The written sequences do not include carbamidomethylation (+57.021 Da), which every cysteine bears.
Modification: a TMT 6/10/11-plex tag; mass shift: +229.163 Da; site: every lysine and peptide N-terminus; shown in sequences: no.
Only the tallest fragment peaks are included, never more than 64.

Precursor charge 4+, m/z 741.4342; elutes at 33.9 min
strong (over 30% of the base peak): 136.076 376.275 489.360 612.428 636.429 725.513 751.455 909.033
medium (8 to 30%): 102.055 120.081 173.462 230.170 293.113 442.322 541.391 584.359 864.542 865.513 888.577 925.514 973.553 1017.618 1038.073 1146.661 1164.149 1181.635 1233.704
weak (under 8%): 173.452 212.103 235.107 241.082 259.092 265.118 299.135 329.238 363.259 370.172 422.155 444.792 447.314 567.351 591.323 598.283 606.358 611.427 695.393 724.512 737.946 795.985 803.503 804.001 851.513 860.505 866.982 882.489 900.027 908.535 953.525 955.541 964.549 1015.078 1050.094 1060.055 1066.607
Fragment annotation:
  725.51 b5
  909.03 y12 2+
  612.43 b4
  376.28 y1
  136.08 immonium Y
  751.46 y4
  489.36 y2
  636.43 y3
  888.58 b6
  230.17 intact tag
  541.39 b3
  1146.66 b8
  865.51 b11 2+
  1017.62 b7
  584.36 internal PEK
  293.11 internal YE
  1233.70 y9
  120.08 immonium F
  864.54 y5
  442.32 b2
  973.55 y13 2+
  1164.15 b17 2+
  102.06 immonium E
  1038.07 y14 2+
  329.24 b1
  795.99 y10 2+
  1050.09 b15 2+
  259.09 internal EE
  900.03 y12-H2O 2+
  598.28 internal PNSALD
  964.55 y13-H2O 2+
  265.12 internal YE-CO
  212.10 internal PN
  860.51 y11 2+
  241.08 internal EE-H2O
  370.17 internal PNSA
  422.16 internal YEE
  882.49 internal PEKPNS
  299.14 internal PNS
  606.36 y12 3+
Peptide candidates:
- VLVALYEEPEKPNSALDFLK	0.99
Chemical formula: C130[13C]12H227N26[15N]3O38
Precursor mass error: +1.4 ppm
Residues the ladder does not order: P12-A15

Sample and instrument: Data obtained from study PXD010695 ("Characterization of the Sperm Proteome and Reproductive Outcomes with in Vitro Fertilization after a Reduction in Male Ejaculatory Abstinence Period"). In terms of species, the sample is from Homo sapiens. Sample conditions: material: sperm from semen; clinical group: normal. The proteins had been digested by trypsin. Fragmentation by HCD; spectra measured on Orbitrap Fusion.